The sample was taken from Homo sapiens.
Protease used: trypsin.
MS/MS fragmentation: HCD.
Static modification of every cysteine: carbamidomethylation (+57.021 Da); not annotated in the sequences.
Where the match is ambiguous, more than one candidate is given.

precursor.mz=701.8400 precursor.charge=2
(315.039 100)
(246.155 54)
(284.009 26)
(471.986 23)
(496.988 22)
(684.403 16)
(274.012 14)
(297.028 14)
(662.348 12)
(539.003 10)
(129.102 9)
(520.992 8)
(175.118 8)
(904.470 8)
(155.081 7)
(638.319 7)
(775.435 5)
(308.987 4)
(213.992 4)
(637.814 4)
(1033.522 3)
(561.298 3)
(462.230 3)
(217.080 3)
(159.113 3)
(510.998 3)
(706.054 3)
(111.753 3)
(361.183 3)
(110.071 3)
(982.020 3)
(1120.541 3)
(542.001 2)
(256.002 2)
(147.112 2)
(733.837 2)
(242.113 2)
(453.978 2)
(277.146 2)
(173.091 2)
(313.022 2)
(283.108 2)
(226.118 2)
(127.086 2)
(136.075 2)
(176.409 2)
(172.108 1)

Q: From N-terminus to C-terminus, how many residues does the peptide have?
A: A total of 14 residues.

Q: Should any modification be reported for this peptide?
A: Yes, the peptide carries deamidation on N12.

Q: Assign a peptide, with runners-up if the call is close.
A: AGPGSEELTVTN(+0.98)AR (0.99)

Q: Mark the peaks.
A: y1+ (175.118), b3+ (226.118), internal PGS (242.113), y2+ (246.155), y3+ (361.183), y4+ (462.230), y5+ (561.298), y12++ (637.814), y6+ (662.348), y7+ (775.435), y8+ (904.470), y9+ (1033.522), y10+ (1120.541)

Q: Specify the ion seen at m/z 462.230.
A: Assignment for m/z 462.230: y4+, i.e. the last 4 residues (TNAR), charge 1+.